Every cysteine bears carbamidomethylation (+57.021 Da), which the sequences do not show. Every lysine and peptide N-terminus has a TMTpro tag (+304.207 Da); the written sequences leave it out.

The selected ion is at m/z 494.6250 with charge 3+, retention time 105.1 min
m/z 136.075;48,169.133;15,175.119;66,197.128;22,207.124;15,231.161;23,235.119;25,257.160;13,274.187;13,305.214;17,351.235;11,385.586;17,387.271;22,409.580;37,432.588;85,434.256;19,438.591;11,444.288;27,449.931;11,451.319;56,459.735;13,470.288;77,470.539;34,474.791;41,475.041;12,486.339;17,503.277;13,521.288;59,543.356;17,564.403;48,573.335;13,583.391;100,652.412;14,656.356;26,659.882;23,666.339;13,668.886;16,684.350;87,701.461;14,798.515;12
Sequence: ESYPHIK (99%)
Modifications: only the fixed ones | Formula: C56[13C]14H110N12[15N]4O18 | Mass error: -0.2 ppm | Share of listed intensity explained: 36% | From protein: Perilipin-3 (PLIN3, O60664) | Precursor neutral mass: 1480.853 Da | Order taken from the database: none
Peak identities:
m/z 136.075;48 [imm. Y],169.133;15 [?],175.119;66 [?],197.128;22 [?],207.124;15 [?],231.161;23 [?],235.119;25 [?],257.160;13 [?],274.187;13 [?],305.214;17 [intact tag],351.235;11 [y3^2+],385.586;17 [?],387.271;22 [?],409.580;37 [?],432.588;85 [?],434.256;19 [b1],438.591;11 [?],444.288;27 [?],449.931;11 [?],451.319;56 [y1],459.735;13 [b5^2+],470.288;77 [?],470.539;34 [?],474.791;41 [?],475.041;12 [?],486.339;17 [?],503.277;13 [b2-H2O],521.288;59 [b2],543.356;17 [?],564.403;48 [y2],573.335;13 [?],583.391;100 [?],652.412;14 [?],656.356;26 [a3],659.882;23 [?],666.339;13 [b3-H2O],668.886;16 [?],684.350;87 [b3],701.461;14 [y3],798.515;12 [y4]

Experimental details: Organism of origin: Homo sapiens. Recorded for this sample: method: TMTpro 18-plex, Orbitrap HCD MS2. Protease for the digest: trypsin. Precursor fragmentation: HCD.